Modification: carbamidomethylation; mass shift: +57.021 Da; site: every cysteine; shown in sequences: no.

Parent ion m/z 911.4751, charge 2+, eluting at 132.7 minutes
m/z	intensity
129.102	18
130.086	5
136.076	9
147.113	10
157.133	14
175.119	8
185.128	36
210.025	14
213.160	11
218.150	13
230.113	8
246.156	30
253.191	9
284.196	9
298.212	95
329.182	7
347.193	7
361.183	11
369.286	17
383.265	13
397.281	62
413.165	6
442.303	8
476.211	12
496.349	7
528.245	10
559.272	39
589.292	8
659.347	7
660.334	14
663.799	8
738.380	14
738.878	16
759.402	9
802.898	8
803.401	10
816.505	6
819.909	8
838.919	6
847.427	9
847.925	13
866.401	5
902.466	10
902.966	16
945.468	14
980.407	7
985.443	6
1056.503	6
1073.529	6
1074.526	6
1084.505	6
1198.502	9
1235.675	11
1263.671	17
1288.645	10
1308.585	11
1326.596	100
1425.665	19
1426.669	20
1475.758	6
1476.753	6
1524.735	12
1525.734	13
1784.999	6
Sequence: ALIVVPYAEGVIPDEAK plus a potassium ion in place of a proton (+37.956 Da), site not determined - highly likely, 90%
Protein: Serine/arginine-rich splicing factor 11 (SRSF11, Q05519)
Location: 104-120
Annotated peaks: {"129.102": "y1-H2O", "130.086": "y1-NH3", "136.076": "Y immonium", "147.113": "y1", "157.133": "a2", "185.128": "b2", "213.160": "internal-IV", "218.150": "y2", "298.212": "b3", "329.182": "y3-H2O", "347.193": "y3", "369.286": "a4", "397.281": "b4", "413.165": "internal-PDEA", "496.349": "b5", "559.272": "y5", "663.799": "y12++", "902.466": "p-H2O++", "902.966": "p-NH3++", "1235.675": "a12", "1263.671": "b12", "1308.585": "y12-H2O", "1326.596": "y12", "1425.665": "y13", "1426.669": "y13 isotope", "1475.758": "b14", "1476.753": "b14 isotope", "1524.735": "y14", "1525.734": "y14 isotope"}

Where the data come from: Species listed for the study: Homo sapiens and Mus musculus. Protein digestion was performed with trypsin. Recorded on Q Exactive.